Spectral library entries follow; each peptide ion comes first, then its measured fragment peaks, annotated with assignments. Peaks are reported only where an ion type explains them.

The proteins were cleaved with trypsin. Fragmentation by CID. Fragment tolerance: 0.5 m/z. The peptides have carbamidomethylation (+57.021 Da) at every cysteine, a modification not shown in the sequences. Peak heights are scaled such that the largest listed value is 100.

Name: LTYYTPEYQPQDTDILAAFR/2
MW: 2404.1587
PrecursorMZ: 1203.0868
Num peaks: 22
464.2 9 y4
577.3 11 y5
624.1 18 b5-H2O
642.1 14 b5
882.6 47 y15(2+)
906.4 6 y8
933.2 31 y16(2+)
1013.2 14 b8-H2O
1014.5 20 y17(2+)
1031.2 10 b8
1096.2 14 y18(2+)
1141.3 31 b9-H2O
1159.3 28 b9
1160.2 21 b9+i
1246.5 100 y11
1247.5 75 y11+i
1374.6 11 y12
1537.5 10 y13
1538.7 9 y13+i
1763.6 39 y15
1864.6 8 y16
1865.7 10 y16+i
Conf.: almost certain